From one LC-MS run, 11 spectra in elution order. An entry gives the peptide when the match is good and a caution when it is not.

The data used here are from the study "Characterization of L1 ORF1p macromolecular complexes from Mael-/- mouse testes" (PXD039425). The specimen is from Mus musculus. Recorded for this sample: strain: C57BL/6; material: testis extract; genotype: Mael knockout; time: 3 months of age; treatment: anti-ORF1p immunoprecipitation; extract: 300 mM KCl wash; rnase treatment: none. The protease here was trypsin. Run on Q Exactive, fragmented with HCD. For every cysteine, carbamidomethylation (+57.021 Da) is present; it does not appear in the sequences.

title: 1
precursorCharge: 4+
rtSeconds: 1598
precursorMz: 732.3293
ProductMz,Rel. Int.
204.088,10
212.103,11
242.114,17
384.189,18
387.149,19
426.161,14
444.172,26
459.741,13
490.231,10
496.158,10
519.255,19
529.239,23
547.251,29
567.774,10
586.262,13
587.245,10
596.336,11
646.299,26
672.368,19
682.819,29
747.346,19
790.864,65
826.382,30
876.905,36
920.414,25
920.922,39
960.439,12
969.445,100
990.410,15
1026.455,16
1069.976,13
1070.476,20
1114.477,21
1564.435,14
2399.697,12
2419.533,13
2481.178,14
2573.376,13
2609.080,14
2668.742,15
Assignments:
y7^2+: 459.741
y9^2+: 567.774
y11^2+: 682.819
y12^2+: 747.346
y13^2+: 790.864
y14^2+: 826.382
y15^2+: 876.905
y16^2+: 920.414
y17^3+: 646.299
y18^2+: 1026.455
y19^2+: 1069.976
b5: 384.189
b6: 547.251
b11: 990.410
y17-17^2+: 960.439
b6-18: 529.239
b7-18: 586.262
a6: 519.255
internal-GGP: 212.103
internal-GPS: 242.114
internal-PSSD: 387.149
y16^2+ isotope: 920.922
y19^2+ isotope: 1070.476
Peptide: TGGPAYGPSSDPSTASETESEKREESNR (confidence 0.90)
PTMs: none | Theoretical neutral mass: 2925.2860 Da | Precursor error: +0.7 ppm | Matched intensity: 62%

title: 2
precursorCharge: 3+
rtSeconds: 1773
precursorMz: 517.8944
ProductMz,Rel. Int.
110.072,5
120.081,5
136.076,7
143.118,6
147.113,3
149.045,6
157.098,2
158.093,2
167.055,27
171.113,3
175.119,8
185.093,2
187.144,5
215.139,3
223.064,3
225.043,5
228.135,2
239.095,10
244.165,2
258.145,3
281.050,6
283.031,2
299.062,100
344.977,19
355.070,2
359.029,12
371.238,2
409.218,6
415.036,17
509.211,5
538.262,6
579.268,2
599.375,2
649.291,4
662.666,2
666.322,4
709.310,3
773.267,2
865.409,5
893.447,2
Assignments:
y1: 175.119
y3: 409.218
y4: 538.262
y5: 666.322
y7: 893.447
b6: 773.267
y1-17: 158.093
y5-17: 649.291
H immonium: 110.072
Y immonium: 136.076
Peptide: NEMHM(ox)NIQEAYR (confidence 0.50); alternatively NEM(ox)HMNIQEAYR (confidence 0.35)
The doubt is over which residue is modified.

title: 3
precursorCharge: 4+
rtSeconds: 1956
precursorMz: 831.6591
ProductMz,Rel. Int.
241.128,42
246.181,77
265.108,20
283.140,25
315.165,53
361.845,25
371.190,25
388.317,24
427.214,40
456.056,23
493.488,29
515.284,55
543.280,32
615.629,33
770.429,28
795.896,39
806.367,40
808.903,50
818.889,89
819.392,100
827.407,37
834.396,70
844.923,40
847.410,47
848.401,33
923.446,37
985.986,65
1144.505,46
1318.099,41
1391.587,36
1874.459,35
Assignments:
y2: 246.181
y5: 515.284
y9: 847.410
y11: 1144.505
y16^2+: 818.889
y18^3+: 615.629
b4: 315.165
b6: 543.280
b15^2+: 808.903
p-17^4+: 827.407
internal-PGQ: 283.140
internal-AAEV: 371.190
y16^2+ isotope: 819.392
Peptide: ATAAEVLKHQEETAHAPGQPLHCSTGSPGDVK (confidence 0.90)
PTMs: only the fixed ones | Theoretical neutral mass: 3322.6001 Da | Precursor error: +2.2 ppm | Matched intensity: 50%

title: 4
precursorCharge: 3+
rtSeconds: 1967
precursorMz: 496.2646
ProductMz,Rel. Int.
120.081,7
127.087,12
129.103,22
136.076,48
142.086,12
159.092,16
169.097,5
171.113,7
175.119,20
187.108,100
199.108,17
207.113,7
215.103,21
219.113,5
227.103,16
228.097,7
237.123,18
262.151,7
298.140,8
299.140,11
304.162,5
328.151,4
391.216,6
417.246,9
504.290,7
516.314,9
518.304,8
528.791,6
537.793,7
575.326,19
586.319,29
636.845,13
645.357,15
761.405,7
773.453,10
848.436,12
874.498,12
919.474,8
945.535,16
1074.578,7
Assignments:
y1: 175.119
y2: 304.162
y3: 417.246
y4: 516.314
y5: 645.357
y6: 773.453
y7: 874.498
y8: 945.535
y9: 1074.578
y9^2+: 537.793
y10^2+: 586.319
y10^3+: 391.216
y11^2+: 636.845
b2: 215.103
y9-18^2+: 528.791
b3-18: 298.140
a2: 187.108
internal-TP-28: 171.113
internal-TP: 199.108
internal-PE: 227.103
internal-TPE: 328.151
Peptide: DVTPEATKEVIER (confidence 0.99)
PTMs: none | Theoretical neutral mass: 1485.7675 Da | Precursor error: +3.0 ppm | Matched intensity: 59%

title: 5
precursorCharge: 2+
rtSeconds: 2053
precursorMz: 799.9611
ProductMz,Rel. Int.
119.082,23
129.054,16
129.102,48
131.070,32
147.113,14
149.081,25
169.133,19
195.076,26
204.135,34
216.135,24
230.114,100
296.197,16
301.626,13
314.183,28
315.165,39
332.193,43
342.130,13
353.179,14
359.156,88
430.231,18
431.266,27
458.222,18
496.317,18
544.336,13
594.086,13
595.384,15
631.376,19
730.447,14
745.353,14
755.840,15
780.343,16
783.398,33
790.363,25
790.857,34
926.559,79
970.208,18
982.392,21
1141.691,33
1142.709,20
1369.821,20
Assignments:
y1: 147.113
y2: 204.135
y3: 332.193
y4: 431.266
y6: 631.376
y7: 730.447
y9: 926.559
y11: 1141.691
y13: 1369.821
b2: 230.114
b3: 359.156
b4: 458.222
y1-18: 129.102
y3-18: 314.183
y3-17: 315.165
b3-17: 342.130
a4: 430.231
internal-SK: 216.135
internal-PVV: 296.197
internal-PVVSL: 496.317
internal-PVVSLV: 595.384
Peptide: TQEVSKPVVSLVQGK (confidence 0.99)
PTMs: none | Theoretical neutral mass: 1597.9039 Da | Precursor error: +2.3 ppm | Matched intensity: 65%

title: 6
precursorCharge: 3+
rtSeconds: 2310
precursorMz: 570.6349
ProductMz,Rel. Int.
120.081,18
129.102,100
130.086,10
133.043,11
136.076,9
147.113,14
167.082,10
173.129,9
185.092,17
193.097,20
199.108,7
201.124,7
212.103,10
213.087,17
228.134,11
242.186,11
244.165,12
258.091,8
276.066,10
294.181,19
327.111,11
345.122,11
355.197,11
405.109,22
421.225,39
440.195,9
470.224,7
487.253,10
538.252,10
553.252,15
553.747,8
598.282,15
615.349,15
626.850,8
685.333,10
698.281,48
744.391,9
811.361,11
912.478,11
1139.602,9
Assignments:
y1: 147.113
y2: 244.165
y4: 487.253
y5: 615.349
y6: 744.391
y7^2+: 421.225
y8: 912.478
y11: 1139.602
y12^2+: 626.850
b2: 258.091
b3: 345.122
b7: 685.333
y1-18: 129.102
y1-17: 130.086
y3-17: 355.197
y4-17: 470.224
b3-18: 327.111
b4-18: 440.195
a1: 133.043
internal-LGG: 228.134
internal-PEKDQ: 598.282
Peptide: CPSILGGLAPEKDQPK (confidence 0.99)
PTMs: only the fixed ones | Theoretical neutral mass: 1708.8818 Da | Precursor error: +0.6 ppm | Matched intensity: 55%

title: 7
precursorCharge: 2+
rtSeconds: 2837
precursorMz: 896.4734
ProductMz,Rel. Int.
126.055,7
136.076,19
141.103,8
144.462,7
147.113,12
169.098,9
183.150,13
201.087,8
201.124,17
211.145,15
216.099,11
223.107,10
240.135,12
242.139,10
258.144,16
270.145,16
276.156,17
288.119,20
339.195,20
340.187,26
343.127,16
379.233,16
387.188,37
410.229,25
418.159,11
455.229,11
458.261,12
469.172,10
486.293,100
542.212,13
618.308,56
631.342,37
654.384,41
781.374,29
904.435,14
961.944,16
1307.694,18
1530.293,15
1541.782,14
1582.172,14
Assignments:
y1: 147.113
y6: 618.308
y7: 781.374
b2: 201.124
b4: 387.188
internal-TEG: 288.119
Y immonium: 136.076
Peptide: VTEGVVDVIVYPSATDK (confidence 0.75)

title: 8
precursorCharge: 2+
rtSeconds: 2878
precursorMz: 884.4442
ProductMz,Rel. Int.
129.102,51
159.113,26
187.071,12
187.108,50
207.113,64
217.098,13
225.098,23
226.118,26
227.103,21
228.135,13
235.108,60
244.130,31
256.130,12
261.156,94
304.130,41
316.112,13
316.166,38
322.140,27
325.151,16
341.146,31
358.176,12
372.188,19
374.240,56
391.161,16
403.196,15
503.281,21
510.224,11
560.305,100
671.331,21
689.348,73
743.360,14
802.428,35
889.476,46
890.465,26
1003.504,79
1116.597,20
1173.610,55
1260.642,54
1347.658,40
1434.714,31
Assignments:
y2: 261.156
y3: 374.240
y4: 503.281
y5: 560.305
y6: 689.348
y7: 802.428
y9: 1003.504
y10: 1116.597
y11: 1173.610
y12: 1260.642
y13: 1347.658
y14: 1434.714
b2: 187.108
y1-18: 129.102
y2-17: 244.130
y6-18: 671.331
b3-18: 316.166
b4-18: 403.196
a2: 159.113
internal-EG: 187.071
internal-SF-28: 207.113
internal-SF-18: 217.098
internal-LN: 228.135
internal-SF: 235.108
internal-SFS-18: 304.130
internal-EGE: 316.112
internal-SFS: 322.140
internal-SGLN: 372.188
Peptide: VSFSSSGLNSLEGEINK (confidence 0.99)
PTMs: none | Theoretical neutral mass: 1766.8687 Da | Precursor error: +2.9 ppm | Matched intensity: 82%

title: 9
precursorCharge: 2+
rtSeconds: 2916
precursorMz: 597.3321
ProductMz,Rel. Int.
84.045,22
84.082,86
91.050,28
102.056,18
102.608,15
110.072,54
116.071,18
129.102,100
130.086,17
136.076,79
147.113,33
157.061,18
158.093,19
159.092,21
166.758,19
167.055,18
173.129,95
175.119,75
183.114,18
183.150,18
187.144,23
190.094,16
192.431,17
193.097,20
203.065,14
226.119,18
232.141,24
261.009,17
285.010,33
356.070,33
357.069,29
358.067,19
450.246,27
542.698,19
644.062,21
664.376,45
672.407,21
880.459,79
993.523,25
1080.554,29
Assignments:
y1: 175.119
y3: 450.246
y5: 664.376
y7: 880.459
y8: 993.523
y9: 1080.554
y1-17: 158.093
b2-18: 183.114
a2: 173.129
E-18 immonium: 84.045
E immonium: 102.056
Peptide: LSLSETLFQR (confidence 0.90)
PTMs: none | Theoretical neutral mass: 1192.6452 Da | Precursor error: +3.7 ppm | Matched intensity: 35%

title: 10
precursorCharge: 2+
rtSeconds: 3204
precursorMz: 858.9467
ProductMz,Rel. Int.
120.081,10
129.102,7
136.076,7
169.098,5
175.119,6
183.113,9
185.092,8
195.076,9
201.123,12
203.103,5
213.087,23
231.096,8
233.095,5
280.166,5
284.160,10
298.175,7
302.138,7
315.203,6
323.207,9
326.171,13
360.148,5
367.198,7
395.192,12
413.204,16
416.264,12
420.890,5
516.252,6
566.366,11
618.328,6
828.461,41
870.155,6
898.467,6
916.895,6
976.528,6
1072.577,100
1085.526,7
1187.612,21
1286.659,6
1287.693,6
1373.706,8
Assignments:
y1: 175.119
y3: 416.264
y5: 618.328
y7: 828.461
y9: 1072.577
y10: 1187.612
y11: 1286.659
y12: 1373.706
b2: 231.096
b2-18: 213.087
b3-18: 326.171
b4-18: 413.204
a2: 203.103
internal-LS-18: 183.113
internal-LS: 201.123
internal-PLS-18: 280.166
internal-PLS: 298.175
F immonium: 120.081
Peptide: ETLSVDPFPLSDQIR (confidence 0.99)
PTMs: none | Theoretical neutral mass: 1715.8730 Da | Precursor error: +3.4 ppm | Matched intensity: 66%

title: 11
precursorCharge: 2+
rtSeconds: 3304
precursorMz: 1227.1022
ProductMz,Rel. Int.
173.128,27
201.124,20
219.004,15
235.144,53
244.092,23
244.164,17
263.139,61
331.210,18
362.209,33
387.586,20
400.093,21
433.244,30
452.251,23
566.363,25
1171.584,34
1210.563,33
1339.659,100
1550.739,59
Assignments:
y4: 452.251
y11: 1171.584
y15: 1550.739
b2: 263.139
b3: 362.209
b4: 433.244
b13: 1339.659
y2-17: 201.124
a2: 235.144
internal-QD: 244.092
Peptide: YVVALQDNPNPAGEESGFLSFAK (confidence 0.90)
PTMs: none | Theoretical neutral mass: 2452.1911 Da | Precursor error: -0.5 ppm | Matched intensity: 71%